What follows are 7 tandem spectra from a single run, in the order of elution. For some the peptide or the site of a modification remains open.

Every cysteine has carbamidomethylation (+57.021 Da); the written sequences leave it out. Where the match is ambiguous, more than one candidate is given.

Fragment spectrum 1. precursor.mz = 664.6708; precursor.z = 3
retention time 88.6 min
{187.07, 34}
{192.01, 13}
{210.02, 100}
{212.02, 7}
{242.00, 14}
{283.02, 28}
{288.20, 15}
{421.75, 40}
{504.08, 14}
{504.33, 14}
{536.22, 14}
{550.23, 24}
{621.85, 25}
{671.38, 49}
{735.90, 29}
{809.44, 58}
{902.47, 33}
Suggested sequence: GEGEFEVATIDKPQRGTR selected as M+2
Confidence: 0.35
Other contenders: GEGEFEVATLDKPQRGTR selected as M+2, 0.35; GEGEFEVATVEKPQRGTR selected as M+2, 0.20
Fragment assignments under the best match: 187.07: b_2 | 421.75: y_7(2+) | 621.85: y_11(2+) | 671.38: y_12(2+) | 735.90: y_13(2+) | 809.44: y_14(2+) | 902.47: y_16(2+)

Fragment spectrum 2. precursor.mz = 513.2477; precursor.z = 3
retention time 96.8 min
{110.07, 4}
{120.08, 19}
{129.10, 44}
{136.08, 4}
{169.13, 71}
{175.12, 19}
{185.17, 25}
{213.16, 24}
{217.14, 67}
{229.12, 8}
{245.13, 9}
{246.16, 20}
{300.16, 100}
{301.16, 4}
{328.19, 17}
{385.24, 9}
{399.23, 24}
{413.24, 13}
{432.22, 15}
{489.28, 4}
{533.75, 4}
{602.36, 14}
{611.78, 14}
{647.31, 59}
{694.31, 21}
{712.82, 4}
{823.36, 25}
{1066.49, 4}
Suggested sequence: IMAGVDKEFDGEAR
Confidence: 0.99
Other contenders: none found
PTMs: none; Share of listed intensity explained: 43%; Organism: Pseudomonas putida
Fragment assignments: 120.08: immonium F | 175.12: y_1 | 217.14: a_2 | 245.13: b_2 | 246.16: y_2 | 432.22: y_4 | 533.75: y_9(2+) | 611.78: y_11(2+) | 647.31: y_12(2+) | 694.31: y_6 | 712.82: y_13(2+) | 823.36: y_7

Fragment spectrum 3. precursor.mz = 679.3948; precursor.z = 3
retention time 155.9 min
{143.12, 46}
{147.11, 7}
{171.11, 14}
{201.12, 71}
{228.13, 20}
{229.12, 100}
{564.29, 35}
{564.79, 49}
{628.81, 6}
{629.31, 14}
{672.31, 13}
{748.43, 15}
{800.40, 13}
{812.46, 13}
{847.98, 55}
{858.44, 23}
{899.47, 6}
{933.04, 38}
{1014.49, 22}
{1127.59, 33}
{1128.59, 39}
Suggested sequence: AVGIAQGIRPQVLDATAGLGK selected as M+1
Confidence: 0.90
Other contenders: none found
PTMs: none; Share of listed intensity explained: 33%; Organism: Pseudomonas putida
Fragment assignments: 143.12: a_2 | 147.11: y_1 | 171.11: b_2 | 228.13: b_3 | 748.43: y_15(2+) | 812.46: y_16(2+) | 847.98: y_17(2+) | 933.04: y_19(2+)

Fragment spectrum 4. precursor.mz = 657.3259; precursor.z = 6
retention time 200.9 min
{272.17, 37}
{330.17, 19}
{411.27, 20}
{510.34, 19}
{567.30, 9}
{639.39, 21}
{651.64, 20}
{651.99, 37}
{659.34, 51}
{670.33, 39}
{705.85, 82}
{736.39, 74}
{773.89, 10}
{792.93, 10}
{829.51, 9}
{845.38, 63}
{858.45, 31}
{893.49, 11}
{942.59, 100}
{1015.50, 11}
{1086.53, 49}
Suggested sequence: AVQEMLGHADISTTQIYTHLDFQHLAAVYDSAHPR selected as M+3
Confidence: 0.55
Other contenders: none found
Fragment assignments: 272.17: y_2 | 567.30: y_5 | 845.38: y_7 | 1015.50: y_9 | 1086.53: y_10

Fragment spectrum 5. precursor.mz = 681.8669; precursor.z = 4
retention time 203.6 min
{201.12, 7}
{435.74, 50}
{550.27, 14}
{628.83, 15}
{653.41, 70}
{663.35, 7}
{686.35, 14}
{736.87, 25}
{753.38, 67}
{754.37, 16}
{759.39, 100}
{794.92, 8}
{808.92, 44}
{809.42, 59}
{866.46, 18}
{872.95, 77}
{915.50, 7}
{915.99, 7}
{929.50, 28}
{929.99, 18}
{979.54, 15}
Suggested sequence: FLTREEEQRLSQVQLLGDYLASK selected as M+1
Confidence: 0.35
Other contenders: FLTREEEQRLSQVQLLSDYLAGK selected as M+1, 0.25
Fragment assignments under the best match: 201.12: y_4-17(2+) | 686.35: b_11-18(2+) | 753.38: y_7 | 759.39: b_12(2+) | 808.92: b_13(2+) | 809.42: b_13(2+) M+1 | 866.46: y_8 | 872.95: b_14(2+) | 929.50: b_15(2+) | 979.54: y_9

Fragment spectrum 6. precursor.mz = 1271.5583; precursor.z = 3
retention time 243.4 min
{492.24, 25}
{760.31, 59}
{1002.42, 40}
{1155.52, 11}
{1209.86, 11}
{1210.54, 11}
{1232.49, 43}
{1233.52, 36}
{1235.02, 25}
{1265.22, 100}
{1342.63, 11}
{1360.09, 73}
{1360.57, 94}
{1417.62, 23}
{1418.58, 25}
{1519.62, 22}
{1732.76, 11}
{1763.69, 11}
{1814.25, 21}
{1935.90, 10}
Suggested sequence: SPYSMDANLLHISYEGGVLEDTWTEHEEDMWR selected as M+2
Confidence: 0.60
Other contenders: SPYSMDAN[+0.9840]LLHISYEGGVLEDTWTEHEEDMWR selected as M+1, 0.25
Organism: Pseudomonas putida
Fragment assignments under the best match: 492.24: y_3 | 760.31: y_11(2+) | 1002.42: y_7 | 1232.49: y_9 | 1235.02: y_20(2+) | 1265.22: parent-17(3+) | 1342.63: b_12 | 1360.09: y_22(2+) | 1418.58: y_10 | 1519.62: y_11 | 1763.69: y_13

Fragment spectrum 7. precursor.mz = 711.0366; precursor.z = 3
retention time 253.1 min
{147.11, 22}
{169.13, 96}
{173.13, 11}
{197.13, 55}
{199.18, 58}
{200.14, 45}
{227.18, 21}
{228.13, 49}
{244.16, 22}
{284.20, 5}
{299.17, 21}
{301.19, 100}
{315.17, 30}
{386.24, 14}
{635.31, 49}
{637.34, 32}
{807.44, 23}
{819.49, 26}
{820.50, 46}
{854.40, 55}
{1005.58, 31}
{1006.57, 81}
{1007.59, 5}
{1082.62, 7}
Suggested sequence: LLPVMDLSCFFGLGHAAPGK selected as M+1
Confidence: 0.90
Other contenders: none found
PTMs: only the fixed ones; Share of listed intensity explained: 45%; Organism: Pseudomonas putida
Fragment assignments: 147.11: y_1 | 199.18: a_2 | 227.18: b_2 | 228.13: int GLG | 301.19: y_3 | 635.31: y_18(3+) | 637.34: y_7 | 807.44: y_9 | 854.40: y_16(2+)

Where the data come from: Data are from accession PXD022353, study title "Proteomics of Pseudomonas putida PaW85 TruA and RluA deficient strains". The sample comes from Pseudomonas putida KT2440. Proteolysis was carried out with trypsin. MS instrument: LTQ Orbitrap XL.